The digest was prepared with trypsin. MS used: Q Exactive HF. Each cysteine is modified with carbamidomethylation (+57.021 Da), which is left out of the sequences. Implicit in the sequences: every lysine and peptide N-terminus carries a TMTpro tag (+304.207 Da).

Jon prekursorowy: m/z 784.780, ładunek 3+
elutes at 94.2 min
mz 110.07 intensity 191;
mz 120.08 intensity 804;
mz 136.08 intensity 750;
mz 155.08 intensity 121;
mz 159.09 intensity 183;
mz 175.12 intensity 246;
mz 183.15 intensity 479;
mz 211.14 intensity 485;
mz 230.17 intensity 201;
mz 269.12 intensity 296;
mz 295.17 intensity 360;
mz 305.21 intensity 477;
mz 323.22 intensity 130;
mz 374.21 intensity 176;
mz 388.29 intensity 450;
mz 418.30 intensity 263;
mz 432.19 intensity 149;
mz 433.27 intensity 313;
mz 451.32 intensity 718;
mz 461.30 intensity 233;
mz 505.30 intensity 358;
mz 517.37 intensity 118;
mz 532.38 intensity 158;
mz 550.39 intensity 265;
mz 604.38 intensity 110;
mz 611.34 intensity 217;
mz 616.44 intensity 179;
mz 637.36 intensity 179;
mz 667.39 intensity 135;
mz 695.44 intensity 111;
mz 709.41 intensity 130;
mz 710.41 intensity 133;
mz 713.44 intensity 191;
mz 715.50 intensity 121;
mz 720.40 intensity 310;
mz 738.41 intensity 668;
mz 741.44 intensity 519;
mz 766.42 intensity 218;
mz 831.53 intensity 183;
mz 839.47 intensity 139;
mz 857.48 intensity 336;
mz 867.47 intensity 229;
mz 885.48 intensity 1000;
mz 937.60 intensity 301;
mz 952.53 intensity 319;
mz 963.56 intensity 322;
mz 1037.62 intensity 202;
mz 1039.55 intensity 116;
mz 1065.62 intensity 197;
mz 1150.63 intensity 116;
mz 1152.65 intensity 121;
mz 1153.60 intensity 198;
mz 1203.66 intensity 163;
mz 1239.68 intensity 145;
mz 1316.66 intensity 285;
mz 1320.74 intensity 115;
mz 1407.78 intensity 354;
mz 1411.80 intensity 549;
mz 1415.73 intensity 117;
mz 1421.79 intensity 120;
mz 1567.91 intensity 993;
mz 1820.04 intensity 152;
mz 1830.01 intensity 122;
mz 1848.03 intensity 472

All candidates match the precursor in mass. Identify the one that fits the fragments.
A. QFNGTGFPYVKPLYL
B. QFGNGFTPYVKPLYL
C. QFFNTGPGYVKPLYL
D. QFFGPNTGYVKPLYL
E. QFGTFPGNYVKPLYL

Which one? E, QFGTFPGNYVKPLYL.

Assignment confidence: secure, 99%
Ion assignments:
- 885.48: b5
- 120.08: immonium F
- 136.08: immonium Y
- 738.41: b4
- 305.21: intact tag
- 1848.03: b11
- 295.17: y2
- 505.30: y4
- 857.48: a5
- 963.56: internal PGNYVK
- 433.27: b1
- 720.40: b4-18
- 937.60: y5
- 269.12: internal PGN
- 1316.66: b9
- 867.47: b5-18
- 1153.60: b8
- 637.36: b3
- 374.21: internal PLY
- 1820.04: a11
- 432.19: internal PGNY
- 710.41: a4
- 1830.01: b11-18
- 1415.73: b10
- 1039.55: b7
- 695.44: internal YVK